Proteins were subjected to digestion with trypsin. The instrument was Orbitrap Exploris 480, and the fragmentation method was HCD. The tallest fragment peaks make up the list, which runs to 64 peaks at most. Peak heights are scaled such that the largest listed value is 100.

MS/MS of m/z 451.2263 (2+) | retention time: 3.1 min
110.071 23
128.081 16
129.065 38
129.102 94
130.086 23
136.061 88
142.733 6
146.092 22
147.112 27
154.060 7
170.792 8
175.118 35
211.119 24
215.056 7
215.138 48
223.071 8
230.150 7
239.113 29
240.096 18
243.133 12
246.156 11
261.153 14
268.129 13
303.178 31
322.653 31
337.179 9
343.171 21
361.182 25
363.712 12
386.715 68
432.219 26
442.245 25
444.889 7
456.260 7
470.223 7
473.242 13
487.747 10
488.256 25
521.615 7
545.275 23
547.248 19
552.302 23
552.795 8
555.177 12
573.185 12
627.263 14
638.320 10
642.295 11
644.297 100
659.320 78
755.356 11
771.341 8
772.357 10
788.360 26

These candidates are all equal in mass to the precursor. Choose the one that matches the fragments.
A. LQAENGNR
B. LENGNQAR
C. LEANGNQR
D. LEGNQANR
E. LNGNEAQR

Candidate B.

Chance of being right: 99%
Fragment ions: 659.32 y6, 215.14 a2, 175.12 y1, 788.36 y7, 488.26 y4, 545.28 y5, 243.13 b2, 642.30 y6-NH3, 246.16 y2, 771.34 y7-NH3
Probably mixed in: QQPDEQR/2 at m/z 450.71, with 303.18 y2, 432.22 y3, 547.25 y4, 644.30 y5, 772.36 y6